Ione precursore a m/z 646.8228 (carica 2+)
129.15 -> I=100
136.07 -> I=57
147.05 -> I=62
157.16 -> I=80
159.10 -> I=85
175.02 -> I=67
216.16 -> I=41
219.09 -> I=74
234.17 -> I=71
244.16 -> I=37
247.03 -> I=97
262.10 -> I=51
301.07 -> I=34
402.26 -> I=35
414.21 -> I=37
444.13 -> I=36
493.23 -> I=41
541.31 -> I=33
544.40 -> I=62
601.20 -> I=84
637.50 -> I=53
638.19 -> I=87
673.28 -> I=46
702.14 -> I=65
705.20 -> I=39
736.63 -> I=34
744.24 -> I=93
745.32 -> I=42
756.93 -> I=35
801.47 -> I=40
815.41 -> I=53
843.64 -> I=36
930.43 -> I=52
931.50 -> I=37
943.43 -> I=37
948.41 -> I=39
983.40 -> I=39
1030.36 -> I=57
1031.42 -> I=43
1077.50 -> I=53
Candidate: QSFWAELNAAR
Assignment confidence: 99%
Theoretical neutral mass: 1291.6309 Da; Error: +0.1 ppm; Explained intensity: 34%; Observed mass: 1291.631 Da; Residues the ladder does not order: Q1-S2, L7-A10
Fragment matches:
175.02: y1
544.40: y5
673.28: y6
744.24: y7
930.43: y8
1077.50: y9
216.16: b2
157.16: y1-18
638.19: prec-18(2+)
159.10: immonium W
745.32: y7 M+1
931.50: y8 M+1

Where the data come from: Species of origin: Xenopus laevis. Enzymatic digestion was performed using trypsin. Instrument: Orbitrap Fusion; fragmentation: HCD. The fragment scans are low resolution (about ±0.5 m/z).